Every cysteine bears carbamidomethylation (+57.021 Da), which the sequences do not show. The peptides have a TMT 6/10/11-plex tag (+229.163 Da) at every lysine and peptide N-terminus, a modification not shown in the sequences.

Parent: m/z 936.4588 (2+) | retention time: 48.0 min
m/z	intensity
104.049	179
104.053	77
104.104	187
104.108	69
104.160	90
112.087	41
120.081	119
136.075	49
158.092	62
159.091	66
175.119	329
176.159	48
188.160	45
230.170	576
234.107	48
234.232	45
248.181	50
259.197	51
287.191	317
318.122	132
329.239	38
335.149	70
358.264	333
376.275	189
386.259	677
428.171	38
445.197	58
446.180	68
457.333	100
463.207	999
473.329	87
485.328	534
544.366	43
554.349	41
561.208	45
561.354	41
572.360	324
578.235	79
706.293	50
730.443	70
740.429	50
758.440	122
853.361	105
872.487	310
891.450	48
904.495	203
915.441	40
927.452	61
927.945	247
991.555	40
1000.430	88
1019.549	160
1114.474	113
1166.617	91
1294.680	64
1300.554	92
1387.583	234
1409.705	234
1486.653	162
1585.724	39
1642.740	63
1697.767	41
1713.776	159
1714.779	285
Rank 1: GVVSWNFFQDQCR (0.99)
Monoisotopic mass: 1870.8987 Da; Explained intensity: 78%; Bond coverage: 12 of 12; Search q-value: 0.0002; Taxon: Oceanidesulfovibrio marinus; Precursor neutral mass: 1870.903 Da; Residues whose order the peaks leave open: none
Fragment assignments:
m/z 112.087: Imm-R-NH3
m/z 120.081: Imm-F
m/z 158.092: y1-NH3
m/z 159.091: Imm-W
m/z 175.119: y1
m/z 230.170: tag ion
m/z 259.197: a1
m/z 287.191: b1
m/z 318.122: y2-NH3
m/z 335.149: y2
m/z 358.264: a2
m/z 386.259: b2
m/z 445.197: y3-H2O
m/z 446.180: y3-NH3
m/z 457.333: a3
m/z 463.207: y3
m/z 485.328: b3
m/z 544.366: a4
m/z 554.349: b4-H2O
m/z 561.208: y4-NH3
m/z 572.360: b4
m/z 578.235: y4
m/z 706.293: y5
m/z 730.443: a5
m/z 740.429: b5-H2O
m/z 758.440: b5
m/z 853.361: y6
m/z 872.487: b6
m/z 927.452: precursor-H2O++
m/z 927.945: precursor-NH3++
m/z 991.555: a7
m/z 1000.430: y7
m/z 1019.549: b7
m/z 1114.474: y8
m/z 1166.617: b8
m/z 1294.680: b9
m/z 1300.554: y9
m/z 1387.583: y10
m/z 1409.705: b10
m/z 1486.653: y11
m/z 1585.724: y12

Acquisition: The material is from Oceanidesulfovibrio marinus. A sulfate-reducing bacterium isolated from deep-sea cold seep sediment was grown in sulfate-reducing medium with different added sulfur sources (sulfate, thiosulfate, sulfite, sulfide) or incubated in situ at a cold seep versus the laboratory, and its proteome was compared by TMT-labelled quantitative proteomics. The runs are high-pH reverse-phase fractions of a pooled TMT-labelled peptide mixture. Sample details: run type: fraction series; strain: CS1; material: cells. The proteins had been digested by trypsin. Recorded with HCD fragmentation (instrument: Q Exactive Plus).